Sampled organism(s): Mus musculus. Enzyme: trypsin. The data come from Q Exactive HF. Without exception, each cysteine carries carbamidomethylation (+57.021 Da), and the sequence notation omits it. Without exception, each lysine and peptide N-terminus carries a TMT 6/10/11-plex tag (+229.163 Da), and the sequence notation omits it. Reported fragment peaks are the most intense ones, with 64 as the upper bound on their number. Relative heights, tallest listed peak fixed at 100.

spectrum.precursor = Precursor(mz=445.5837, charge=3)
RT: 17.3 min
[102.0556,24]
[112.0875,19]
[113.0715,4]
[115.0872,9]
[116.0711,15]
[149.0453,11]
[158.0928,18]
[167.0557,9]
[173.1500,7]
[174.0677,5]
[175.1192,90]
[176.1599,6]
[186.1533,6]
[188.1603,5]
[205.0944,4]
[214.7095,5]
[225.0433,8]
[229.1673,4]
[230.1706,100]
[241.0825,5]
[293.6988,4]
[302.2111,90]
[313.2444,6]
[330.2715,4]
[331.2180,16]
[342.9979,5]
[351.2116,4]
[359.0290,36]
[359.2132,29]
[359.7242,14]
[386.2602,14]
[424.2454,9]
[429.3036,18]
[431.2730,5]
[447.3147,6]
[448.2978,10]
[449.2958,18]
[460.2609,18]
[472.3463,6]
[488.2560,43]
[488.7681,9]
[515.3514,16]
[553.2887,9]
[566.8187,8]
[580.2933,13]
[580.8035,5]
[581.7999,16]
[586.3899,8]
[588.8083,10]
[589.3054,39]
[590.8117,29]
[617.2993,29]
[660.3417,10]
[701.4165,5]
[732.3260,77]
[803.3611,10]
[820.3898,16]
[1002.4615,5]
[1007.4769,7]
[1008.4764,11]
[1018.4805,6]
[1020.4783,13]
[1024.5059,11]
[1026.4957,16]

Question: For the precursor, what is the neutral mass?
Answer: In daltons, 1333.729, from (m/z − 1.00728) × 3.

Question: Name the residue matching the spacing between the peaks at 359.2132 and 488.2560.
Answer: The match is glutamate (E): gap 129.0428, residue mass 129.0426.

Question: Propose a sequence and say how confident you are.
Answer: EEEDAKR
Certainty: very high
Lower-ranked matches: none found

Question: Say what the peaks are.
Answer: 102.0556 [imm. E], 112.0875 [imm. R-17], 158.0928 [y1-17], 175.1192 [y1], 230.1706 [whole tag], 293.6988 [y3-17^2], 302.2111 [y3^2], 331.2180 [a1], 351.2116 [y4-17^2], 359.2132 [b1], 359.7242 [y4^2], 424.2454 [y5^2], 429.3036 [internal AK], 460.2609 [a2], 488.2560 [b2], 488.7681 [y6^2], 515.3514 [y2-17], 586.3899 [y3-17], 589.3054 [a3], 617.2993 [b3], 701.4165 [y4-17], 732.3260 [b4], 803.3611 [b5]

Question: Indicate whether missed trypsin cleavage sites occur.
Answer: 1 missed, following K6.